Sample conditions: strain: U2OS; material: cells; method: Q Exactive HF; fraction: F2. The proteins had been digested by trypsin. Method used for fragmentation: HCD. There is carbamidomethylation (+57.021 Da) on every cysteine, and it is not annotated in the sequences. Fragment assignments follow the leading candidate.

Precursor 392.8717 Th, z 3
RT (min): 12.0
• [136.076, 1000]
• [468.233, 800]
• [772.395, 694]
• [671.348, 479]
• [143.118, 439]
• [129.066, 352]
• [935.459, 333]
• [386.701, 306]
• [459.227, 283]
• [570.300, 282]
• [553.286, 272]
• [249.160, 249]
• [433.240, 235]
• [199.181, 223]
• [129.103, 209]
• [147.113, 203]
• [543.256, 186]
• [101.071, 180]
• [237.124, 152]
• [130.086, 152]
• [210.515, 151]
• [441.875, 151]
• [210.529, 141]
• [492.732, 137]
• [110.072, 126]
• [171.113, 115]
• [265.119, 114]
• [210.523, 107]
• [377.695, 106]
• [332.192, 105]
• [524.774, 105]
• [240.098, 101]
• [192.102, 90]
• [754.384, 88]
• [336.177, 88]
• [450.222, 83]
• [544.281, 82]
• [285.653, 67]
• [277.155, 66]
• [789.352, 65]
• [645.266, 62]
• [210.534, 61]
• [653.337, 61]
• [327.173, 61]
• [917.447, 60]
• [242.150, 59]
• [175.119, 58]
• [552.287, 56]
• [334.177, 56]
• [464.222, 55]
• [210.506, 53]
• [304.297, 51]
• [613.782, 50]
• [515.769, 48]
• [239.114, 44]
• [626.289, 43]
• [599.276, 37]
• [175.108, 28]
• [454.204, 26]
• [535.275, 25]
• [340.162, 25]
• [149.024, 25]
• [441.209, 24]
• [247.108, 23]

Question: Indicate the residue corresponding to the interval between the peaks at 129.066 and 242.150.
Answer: The spacing of 113.084 matches leucine or isoleucine (L/I), whose residue mass is 113.084.

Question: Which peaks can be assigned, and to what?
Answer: 147.11 = y1 +K, 332.19 = y3 +GQ, 433.24 = y4 +T, 570.30 = y5 +H, 285.65 = y5++, 671.35 = y6 +T, 336.18 = y6++, 772.40 = y7 +T, 386.70 = y7++, 935.46 = y8 +Y, 468.23 = y8++, 524.77 = y9++ +L, 553.29 = y10++ +G, 129.07 = b2 +AG, 242.15 = b3 +L, 129.10 = y1-H2O, 130.09 = y1-NH3, 552.29 = y5-H2O, 653.34 = y6-H2O, 327.17 = y6-H2O++, 754.38 = y7-H2O, 377.70 = y7-H2O++, 917.45 = y8-H2O, 459.23 = y8-H2O++, 515.77 = y9-H2O++, 544.28 = y10-H2O++, 101.07 = a2, 143.12 = GL-CO internal, 171.11 = GL internal, 237.12 = YT-CO internal, 239.11 = TH internal, 247.11 = YT-H2O internal, 249.16 = LY-CO internal, 265.12 = YT internal, 277.16 = LY internal, 334.18 = GLY internal, 340.16 = TTH internal, 441.21 = TTHT internal, 110.07 = Imm-H, 136.08 = Imm-Y

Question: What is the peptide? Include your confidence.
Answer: AGLYTTHTGQK - confident, 99%

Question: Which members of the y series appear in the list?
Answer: y1, y3, y4, y5, y6, y7, y8, y9 and y10.

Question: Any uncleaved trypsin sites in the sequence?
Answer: No site was missed.